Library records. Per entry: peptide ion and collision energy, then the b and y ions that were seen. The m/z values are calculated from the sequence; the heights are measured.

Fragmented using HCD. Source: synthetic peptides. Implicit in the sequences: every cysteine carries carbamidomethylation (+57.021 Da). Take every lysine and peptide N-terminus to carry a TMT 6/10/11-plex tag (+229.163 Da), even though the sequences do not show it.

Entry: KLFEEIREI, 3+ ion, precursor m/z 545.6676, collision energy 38
{132.102, 6} "y1" / {294.218, 15} "b1²⁺" / {350.760, 12} "b2²⁺" / {417.246, 17} "y3" / {424.294, 17} "b3²⁺" / {488.815, 33} "b4²⁺" /
{530.330, 42} "y4" / {553.337, 100} "b5²⁺" / {609.879, 20} "b6²⁺" / {659.372, 9} "y5" / {788.415, 9} "y6" / {935.483, 11} "y7" /
{1048.567, 7} "y8" / {1105.666, 1} "b5"

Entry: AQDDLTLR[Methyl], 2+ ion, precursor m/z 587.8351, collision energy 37
{189.135, 100} "y1" / {301.207, 22} "b1" / {302.219, 8} "y2" / {403.266, 4} "y3" / {429.266, 10} "b2" / {437.735, 2} "y7²⁺" /
{516.350, 46} "y4" / {544.293, 26} "b3" / {631.377, 22} "y5" / {659.320, 50} "b4" / {746.404, 4} "y6" / {772.404, 16} "b5" /
{873.452, 22} "b6" / {874.463, 12} "y7" / {986.536, 6} "b7"

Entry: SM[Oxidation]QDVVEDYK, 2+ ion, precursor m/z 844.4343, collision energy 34
{317.202, 18} "b1" / {376.276, 30} "y1" / {464.238, 5} "b2" / {539.339, 100} "y2" / {592.296, 3} "b3" / {654.366, 20} "y3" /
{707.323, 20} "b4" / {783.409, 17} "y4" / {806.392, 7} "b5" / {882.477, 19} "y5" / {905.460, 6} "b6" / {981.545, 29} "y6" /
{1034.503, 5} "b7" / {1096.572, 8} "y7" / {1149.530, 20} "b8" / {1224.631, 5} "y8" / {1312.593, 3} "b9"

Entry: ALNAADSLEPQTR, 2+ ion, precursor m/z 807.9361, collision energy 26
{175.119, 18} "y1" / {276.167, 5} "y2" / {301.207, 30} "b1" / {414.291, 23} "b2" / {501.278, 100} "y4" / {528.334, 18} "b3" /
{599.371, 16} "b4" / {630.321, 7} "y5" / {670.409, 10} "b5" / {743.405, 7} "y6" / {785.435, 100} "b6" / {830.437, 91} "y7" /
{872.468, 8} "b7" / {945.464, 11} "y8" / {985.552, 11} "b8" / {1016.501, 16} "y9" / {1114.594, 70} "b9" / {1201.581, 16} "y11" /
{1314.665, 13} "y12"

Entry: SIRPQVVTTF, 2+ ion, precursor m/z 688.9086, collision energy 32
{166.086, 23} "y1" / {267.134, 41} "y2" / {317.202, 11} "b1" / {368.182, 9} "y3" / {406.253, 10} "b5²⁺" / {430.286, 4} "b2" /
{455.787, 27} "b6²⁺" / {505.321, 72} "b7²⁺" / {555.845, 91} "b8²⁺" / {586.387, 27} "b3" / {606.369, 100} "b9²⁺" / {683.440, 3} "b4" /
{791.430, 8} "y7" / {811.499, 6} "b5" / {910.567, 16} "b6" / {947.531, 8} "y8" / {1009.636, 47} "b7" / {1060.615, 12} "y9" /
{1110.683, 30} "b8" / {1211.731, 7} "b9"

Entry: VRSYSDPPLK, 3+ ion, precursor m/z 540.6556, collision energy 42
{243.174, 6} "b2²⁺" / {286.690, 4} "b3²⁺" / {293.710, 7} "y3²⁺" / {329.239, 3} "b1" / {342.236, 5} "y4²⁺" / {368.221, 2} "b4²⁺" /
{376.276, 27} "y1" / {411.737, 6} "b5²⁺" / {469.251, 100} "b6²⁺" / {485.340, 1} "b2" / {489.360, 13} "y2" / {517.777, 5} "b7²⁺" /
{586.413, 34} "y3" / {683.465, 34} "y4" / {822.467, 2} "b5" / {937.494, 8} "b6"

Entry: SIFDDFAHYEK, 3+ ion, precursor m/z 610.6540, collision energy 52
{317.202, 100} "b1" / {376.276, 67} "y1" / {430.286, 70} "b2" / {505.318, 39} "y2" / {577.355, 28} "b3" / {668.382, 34} "y3" /
{692.382, 47} "b4" / {805.441, 4} "y4" / {807.409, 98} "b5" / {954.477, 7} "b6"

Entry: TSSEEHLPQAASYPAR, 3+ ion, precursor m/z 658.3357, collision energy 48
{172.108, 3} "y3²⁺" / {175.119, 70} "y1" / {246.156, 4} "y2" / {297.156, 37} "y5²⁺" / {331.218, 24} "b1" / {343.209, 26} "y3" /
{368.193, 11} "y7²⁺" / {418.250, 21} "b2" / {450.717, 17} "b6²⁺" / {505.282, 34} "b3" / {506.272, 12} "y4" / {593.304, 9} "y5" /
{634.325, 100} "b4" / {664.341, 15} "y6" / {735.378, 82} "y7" / {763.367, 98} "b5" / {863.437, 8} "y8" / {864.426, 5} "b14²⁺" /
{900.426, 7} "b6" / {960.490, 30} "y9"

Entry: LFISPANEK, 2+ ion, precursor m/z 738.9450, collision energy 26
{343.254, 73} "b1" / {376.276, 34} "y1" / {394.229, 4} "y5²⁺" / {437.745, 3} "y6²⁺" / {490.323, 69} "b2" / {505.318, 9} "y2" /
{603.407, 74} "b3" / {619.361, 12} "y3" / {690.439, 69} "b4" / {787.451, 97} "y5" / {858.529, 7} "b6" / {874.483, 100} "y6" /
{972.572, 7} "b7" / {987.567, 40} "y7" / {1101.614, 16} "b8" / {1134.636, 67} "y8"

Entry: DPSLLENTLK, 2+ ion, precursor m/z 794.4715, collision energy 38
{345.197, 100} "b1" / {376.276, 36} "y1" / {442.250, 3} "b2" / {489.360, 14} "y2" / {529.282, 10} "b3" / {590.407, 12} "y3" /
{622.377, 3} "y9²⁺" / {642.366, 19} "b4" / {704.450, 18} "y4" / {755.450, 12} "b5" / {833.493, 16} "y5" / {884.493, 10} "b6" /
{946.577, 10} "y6" / {998.536, 5} "b7" / {1059.661, 3} "y7" / {1099.583, 4} "b8" / {1146.693, 2} "y8" / {1212.667, 2} "b9" /
{1243.746, 20} "y9"

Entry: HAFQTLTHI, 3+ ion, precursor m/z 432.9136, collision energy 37
{132.102, 3} "y1" / {184.118, 18} "b1²⁺" / {219.637, 7} "b2²⁺" / {269.161, 47} "y2" / {293.171, 4} "b3²⁺" / {357.200, 11} "b4²⁺" /
{367.229, 100} "b1" / {370.208, 20} "y3" / {407.724, 3} "b5²⁺" / {438.266, 89} "b2" / {483.293, 5} "y4" / {584.340, 8} "y5" /
{585.335, 28} "b3" / {713.393, 6} "b4" / {814.441, 3} "b5"

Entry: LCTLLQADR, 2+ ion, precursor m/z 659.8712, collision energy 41
{175.119, 100} "y1" / {290.146, 4} "y2" / {343.254, 19} "b1" / {361.183, 5} "y3" / {489.242, 7} "y4" / {503.285, 12} "b2" /
{602.326, 4} "y5" / {604.333, 28} "b3" / {715.410, 3} "y6" / {717.417, 26} "b4" / {816.457, 3} "y7" / {830.501, 6} "b5" /
{976.488, 5} "y8"

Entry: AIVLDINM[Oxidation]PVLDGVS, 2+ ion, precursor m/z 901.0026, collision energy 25
{205.118, 1} "y2" / {301.207, 5} "b1" / {377.167, 3} "y4" / {414.291, 6} "b2" / {490.251, 12} "y5" / {513.360, 13} "b3" /
{626.444, 14} "b4" / {686.372, 30} "y7" / {741.471, 23} "b5" / {833.407, 4} "y8" / {854.555, 30} "b6" / {968.598, 26} "b7" /
{1115.633, 100} "b8" / {1311.754, 17} "b10" / {1424.839, 4} "b11"